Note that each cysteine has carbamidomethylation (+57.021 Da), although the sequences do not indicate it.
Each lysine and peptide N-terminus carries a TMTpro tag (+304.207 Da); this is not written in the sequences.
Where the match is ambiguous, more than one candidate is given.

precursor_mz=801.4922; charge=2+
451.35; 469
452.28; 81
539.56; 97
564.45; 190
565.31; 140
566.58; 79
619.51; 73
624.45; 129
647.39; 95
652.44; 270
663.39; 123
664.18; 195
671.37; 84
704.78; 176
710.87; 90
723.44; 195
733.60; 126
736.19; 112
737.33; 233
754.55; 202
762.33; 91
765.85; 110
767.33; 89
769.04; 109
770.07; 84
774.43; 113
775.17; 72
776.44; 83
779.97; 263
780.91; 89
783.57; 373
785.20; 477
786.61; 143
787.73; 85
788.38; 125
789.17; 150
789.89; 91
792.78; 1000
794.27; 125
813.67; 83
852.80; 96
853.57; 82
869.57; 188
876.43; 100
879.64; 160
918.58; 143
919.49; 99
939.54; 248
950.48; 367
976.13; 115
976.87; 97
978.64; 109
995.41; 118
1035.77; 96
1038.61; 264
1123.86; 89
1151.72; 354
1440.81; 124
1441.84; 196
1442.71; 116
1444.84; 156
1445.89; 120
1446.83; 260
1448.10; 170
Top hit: SFIASEVLK, 99%
Chemical formula: C62[13C]14H126N12[15N]4O20
Calculated monoisotopic mass: 1600.9685 Da
Precursor mass error: +0.8 ppm
Cleavages seen: 5 of 8
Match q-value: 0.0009
From protein: Centrosome-associated protein 350 (CEP350, Q5VT06)
Position in protein: 3023-3031
Organism: Homo sapiens
Measured neutral mass: 1600.970 Da
Residues whose order the peaks leave open: S1-I3, S5-E6
Fragment ions: y1 at 451.35 | y2 at 564.45 | y3 at 663.39 | y5 at 879.64 | y6 at 950.48 | b3 at 652.44 | b4 at 723.44 | b6 at 939.54 | b7 at 1038.61 | b8 at 1151.72 | a3 at 624.45 | precursor-H2O++ at 792.78 | y1 iso1 at 452.28

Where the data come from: Organism(s): Homo sapiens. Urea lysis, reduction/alkylation, LysC/trypsin digestion, TMTpro 16-plex labelling, high-pH RP fractionation (24 proteome fractions; Fe-NTA then TiO2 phosphoenrichment), nanoLC C18 120 min on Orbitrap Fusion Lumos, SPS-MS3 for proteome, HCD MS2 for phosphoproteome. Experimental condition: material: cultured cells; health: pancreatic ductal adenocarcinoma (KRAS mutant); extract: total peptides (global proteome); multiplexed conditions: SCH772984 1 uM vs vehicle (DMSO), 1 h and 24 h; fraction: 15. Proteins were digested with trypsin. For these measurements the instrument was Orbitrap Fusion Lumos and fragmentation was done by CID. Low-resolution MS/MS; allow 0.5 m/z on fragment masses.